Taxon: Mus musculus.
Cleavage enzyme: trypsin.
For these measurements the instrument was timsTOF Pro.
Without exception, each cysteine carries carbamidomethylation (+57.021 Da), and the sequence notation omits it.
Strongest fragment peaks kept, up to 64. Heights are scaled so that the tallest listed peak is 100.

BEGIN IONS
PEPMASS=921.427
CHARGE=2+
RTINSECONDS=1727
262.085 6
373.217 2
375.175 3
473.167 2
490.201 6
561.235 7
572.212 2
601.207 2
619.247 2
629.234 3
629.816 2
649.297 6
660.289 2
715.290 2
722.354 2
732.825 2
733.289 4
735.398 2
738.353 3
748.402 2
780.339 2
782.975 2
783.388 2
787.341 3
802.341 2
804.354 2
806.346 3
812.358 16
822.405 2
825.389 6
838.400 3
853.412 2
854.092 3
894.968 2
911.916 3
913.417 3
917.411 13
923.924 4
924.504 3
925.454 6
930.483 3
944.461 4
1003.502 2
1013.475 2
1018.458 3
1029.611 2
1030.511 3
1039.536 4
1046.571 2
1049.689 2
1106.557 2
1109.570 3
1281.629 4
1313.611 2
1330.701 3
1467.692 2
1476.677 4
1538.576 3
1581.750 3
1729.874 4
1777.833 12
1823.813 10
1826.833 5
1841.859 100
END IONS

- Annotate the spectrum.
  b2+ 262.085
y3+ 373.217
b3+ 375.175
b4-NH3+ 473.167
b4+ 490.201
b5+ 561.235
y5+ 649.297
b7-H2O+ 715.290
b7+ 733.289
y6+ 812.358
b9-CH4SO+ 853.412
b9+ 917.411
y7+ 925.454
b10-NH3+ 1013.475
b10+ 1030.511
y9+ 1109.570
y11+ 1281.629
y13+ 1467.692
parent+ 1841.859

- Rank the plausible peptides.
  NM(+15.99)IDAGDALIYM(+15.99)EPEK
Confidence in the match: 99%

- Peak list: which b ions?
  b2, b3, b4, b5, b7, b9 and b10.